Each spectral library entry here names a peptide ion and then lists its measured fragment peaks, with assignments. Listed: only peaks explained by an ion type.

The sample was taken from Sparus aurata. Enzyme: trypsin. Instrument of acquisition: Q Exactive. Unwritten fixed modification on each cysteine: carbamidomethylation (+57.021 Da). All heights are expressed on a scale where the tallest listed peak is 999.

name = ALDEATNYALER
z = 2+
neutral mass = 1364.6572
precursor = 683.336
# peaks
MZ 157.133 | rel_int 999 | annotation a(2)
MZ 175.119 | rel_int 243 | annotation y(1)
MZ 185.128 | rel_int 478 | annotation b(2)
MZ 217.081 | rel_int 217 | annotation internal DE-CO
MZ 245.076 | rel_int 254 | annotation internal DE
MZ 300.155 | rel_int 324 | annotation b(3)
MZ 488.283 | rel_int 396 | annotation y(4)
MZ 651.347 | rel_int 209 | annotation y(5)
MZ 765.387 | rel_int 384 | annotation y(6)
MZ 866.432 | rel_int 709 | annotation y(7)
MZ 937.471 | rel_int 538 | annotation y(8)
MZ 1066.514 | rel_int 454 | annotation y(9)
MZ 1181.537 | rel_int 554 | annotation y(10)
END
Posterior probability: 0.99

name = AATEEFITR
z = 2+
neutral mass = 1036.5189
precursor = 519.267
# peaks
MZ 74.061 | rel_int 222 | annotation T immonium
MZ 84.045 | rel_int 362 | annotation E-H2O immonium
MZ 86.097 | rel_int 999 | annotation L/I immonium
MZ 115.087 | rel_int 583 | annotation a(2)
MZ 143.081 | rel_int 422 | annotation b(2)
MZ 175.118 | rel_int 786 | annotation y(1)
MZ 259.139 | rel_int 222 | annotation y(2)-NH3
MZ 389.250 | rel_int 226 | annotation y(3)
MZ 536.317 | rel_int 385 | annotation y(4)
MZ 665.357 | rel_int 714 | annotation y(5)
END
Posterior probability: 0.99